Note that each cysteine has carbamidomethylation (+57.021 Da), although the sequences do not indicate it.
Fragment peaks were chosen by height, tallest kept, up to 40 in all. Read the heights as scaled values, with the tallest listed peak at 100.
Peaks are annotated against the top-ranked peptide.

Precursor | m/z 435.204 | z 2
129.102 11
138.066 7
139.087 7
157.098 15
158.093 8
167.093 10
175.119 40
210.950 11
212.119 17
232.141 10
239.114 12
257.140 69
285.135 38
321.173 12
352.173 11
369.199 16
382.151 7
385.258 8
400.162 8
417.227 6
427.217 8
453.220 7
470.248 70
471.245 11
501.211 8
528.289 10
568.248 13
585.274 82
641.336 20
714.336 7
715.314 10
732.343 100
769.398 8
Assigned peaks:
175.12 → y1
232.14 → y2
369.20 → y3
470.25 → y4
585.27 → y5
732.34 → y6
285.14 → b2
400.16 → b3
501.21 → b4
158.09 → y1-NH3
352.17 → y3-NH3
453.22 → y4-NH3
568.25 → y5-NH3
714.34 → y6-H2O
715.31 → y6-NH3
382.15 → b3-H2O
257.14 → a2
239.11 → internal TH
Peptide call: HFDTHGR
Probability correct: 99%
Molecular formula: C37H52N14O11; Calculated monoisotopic mass: 868.3940 Da; Share of listed intensity explained: 76%; Bond coverage: 6 of 6; Protein: Teneurin-2 (TENM2, Q9NT68); Location: 2153-2159; Protein's organism: Homo sapiens; Order not shown by the fragments: none

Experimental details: The biological material was derived from Homo sapiens. Sample conditions: clinical group: histologically normal; time: fetal; material: brain; extract: basic reversed-phase peptide fractionation; method: basic reversed-phase fractionation, LTQ Orbitrap Elite; fraction: 06. The protease here was trypsin. Fragment ions were generated by HCD.